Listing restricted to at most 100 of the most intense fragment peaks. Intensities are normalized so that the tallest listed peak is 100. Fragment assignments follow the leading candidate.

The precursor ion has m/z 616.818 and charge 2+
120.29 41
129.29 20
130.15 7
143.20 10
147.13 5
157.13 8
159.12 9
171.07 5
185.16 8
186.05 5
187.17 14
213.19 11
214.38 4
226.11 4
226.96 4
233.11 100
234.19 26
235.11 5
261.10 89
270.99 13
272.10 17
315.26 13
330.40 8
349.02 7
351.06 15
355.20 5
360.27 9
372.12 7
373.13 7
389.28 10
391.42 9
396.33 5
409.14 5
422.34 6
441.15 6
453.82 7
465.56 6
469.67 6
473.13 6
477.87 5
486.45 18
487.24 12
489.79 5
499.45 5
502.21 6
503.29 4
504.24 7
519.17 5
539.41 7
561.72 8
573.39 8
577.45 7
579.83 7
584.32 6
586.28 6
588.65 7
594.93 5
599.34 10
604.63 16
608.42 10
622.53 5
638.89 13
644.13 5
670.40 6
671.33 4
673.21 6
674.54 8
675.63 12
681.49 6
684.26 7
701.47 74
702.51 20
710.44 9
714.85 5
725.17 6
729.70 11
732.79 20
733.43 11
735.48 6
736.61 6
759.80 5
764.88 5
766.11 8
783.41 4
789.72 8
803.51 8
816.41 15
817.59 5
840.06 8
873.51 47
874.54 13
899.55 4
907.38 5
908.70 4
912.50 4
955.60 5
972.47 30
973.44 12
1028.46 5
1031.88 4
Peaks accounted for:
147.13  y1 +K
701.47  y6
816.41  y7 +D
873.51  y8 +G
360.27  b3 +FLV
586.28  y5-H2O
233.11  a2
261.10  y2 or b2
389.28  y3 or a4
972.47  y9 or b9
702.51  y6 isotope
817.59  y7 isotope
874.54  y8 isotope
Possible identities:
* FLVGDPTNQNK	secure
Explained intensity: 37%; Cleavages seen: 4 of 10

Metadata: The material is from Methylorubrum extorquens PA1. The sample: strain: PA1; material: bacterial cells. Proteins were proteolysed with trypsin. Mass spectrometer: Orbitrap Fusion. Fragmentation method: HCD. Fragment tolerance: 0.5 m/z.